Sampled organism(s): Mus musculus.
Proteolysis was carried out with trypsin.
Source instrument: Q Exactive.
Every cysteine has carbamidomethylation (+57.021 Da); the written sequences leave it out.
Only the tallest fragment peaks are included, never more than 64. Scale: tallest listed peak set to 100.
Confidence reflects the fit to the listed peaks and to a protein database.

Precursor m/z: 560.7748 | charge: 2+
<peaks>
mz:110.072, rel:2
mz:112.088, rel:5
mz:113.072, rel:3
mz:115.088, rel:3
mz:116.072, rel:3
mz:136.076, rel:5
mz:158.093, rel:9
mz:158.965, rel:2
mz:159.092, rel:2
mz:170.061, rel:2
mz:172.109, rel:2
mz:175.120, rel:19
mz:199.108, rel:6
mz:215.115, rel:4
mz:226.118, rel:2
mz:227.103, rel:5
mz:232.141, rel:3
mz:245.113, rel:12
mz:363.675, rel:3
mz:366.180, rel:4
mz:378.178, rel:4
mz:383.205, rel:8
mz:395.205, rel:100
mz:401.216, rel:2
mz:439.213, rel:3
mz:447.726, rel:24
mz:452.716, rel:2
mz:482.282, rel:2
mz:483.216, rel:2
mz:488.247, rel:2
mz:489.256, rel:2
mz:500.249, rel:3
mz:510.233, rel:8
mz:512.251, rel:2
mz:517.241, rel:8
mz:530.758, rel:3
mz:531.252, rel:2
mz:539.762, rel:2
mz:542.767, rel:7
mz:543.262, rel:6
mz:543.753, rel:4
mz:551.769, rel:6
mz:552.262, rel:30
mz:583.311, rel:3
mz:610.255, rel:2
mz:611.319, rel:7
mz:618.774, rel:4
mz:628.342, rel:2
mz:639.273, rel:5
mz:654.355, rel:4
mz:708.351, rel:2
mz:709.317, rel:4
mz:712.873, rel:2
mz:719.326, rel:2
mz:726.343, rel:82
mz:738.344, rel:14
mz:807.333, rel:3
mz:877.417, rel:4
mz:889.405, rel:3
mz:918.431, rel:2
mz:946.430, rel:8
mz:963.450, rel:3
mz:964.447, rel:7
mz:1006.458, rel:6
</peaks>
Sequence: PERVEDYGR
Reliability: 0.99
Modified residues: none; Calculated mass: 1119.5309 Da; Mass error: +3.7 ppm; Species: Mus musculus; Peptide ends: one end was not made by the enzyme; Order not fixed by the main ion series: none
Explained peaks:
mz,ion
112.088,imm. R-NH3
136.076,imm. Y
158.093,y1-NH3
175.120,y1
199.108,a2
215.115,y2-NH3
227.103,b2
232.141,y2
363.675,b6 2+
366.180,b3-NH3
378.178,y3-NH3
383.205,b3
395.205,y3
439.213,y7-NH3 2+
447.726,y7 2+
500.249,int(RVED)
510.233,y4
512.251,y8 2+
551.769,prec-H2O 2+
552.262,prec-NH3 2+
611.319,b5
639.273,y5
709.317,b6-NH3
726.343,b6
738.344,y6
877.417,y7-NH3
889.405,b7
918.431,a8
946.430,b8
1006.458,y8-NH3